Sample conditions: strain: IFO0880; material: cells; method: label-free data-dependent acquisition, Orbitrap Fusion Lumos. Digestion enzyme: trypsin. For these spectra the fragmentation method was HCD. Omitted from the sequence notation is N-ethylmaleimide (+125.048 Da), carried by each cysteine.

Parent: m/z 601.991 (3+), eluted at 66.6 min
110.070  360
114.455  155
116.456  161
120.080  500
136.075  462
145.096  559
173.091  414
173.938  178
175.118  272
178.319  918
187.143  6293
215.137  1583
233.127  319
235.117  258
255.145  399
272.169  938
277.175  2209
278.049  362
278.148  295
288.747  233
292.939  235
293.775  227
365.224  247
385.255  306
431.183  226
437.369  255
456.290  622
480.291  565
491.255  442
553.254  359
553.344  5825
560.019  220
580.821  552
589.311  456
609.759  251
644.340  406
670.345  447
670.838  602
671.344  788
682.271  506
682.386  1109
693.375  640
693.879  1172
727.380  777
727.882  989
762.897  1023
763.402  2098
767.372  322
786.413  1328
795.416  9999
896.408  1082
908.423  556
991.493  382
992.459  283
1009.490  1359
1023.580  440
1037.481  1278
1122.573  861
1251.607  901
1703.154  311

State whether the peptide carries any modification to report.
No modification to report.

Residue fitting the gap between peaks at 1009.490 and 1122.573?
Observed difference: 113.083. Matching residue: leucine or isoleucine (L/I). Residue mass: 113.084.

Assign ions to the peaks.
110.070 H immonium
175.118 y1+
187.143 a2+
215.137 b2+
255.145 y2-NH3+
272.169 y2+
277.175 y5++
385.255 y3+
456.290 y4+
553.344 y5+
580.821 y10++
682.386 y6+
786.413 y14-H2O++
795.416 y14++
896.408 b8+
992.459 b9-NH3+
1009.490 b9+
1023.580 y9+
1122.573 b10+
1251.607 b11+

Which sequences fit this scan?
TISNLDHDILEPALPR
Estimated confidence: 0.99
Runners-up: none

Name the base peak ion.
m/z 795.416 corresponds to y14++, i.e. the last 14 residues (SNLDHDILEPALPR), charge 2+.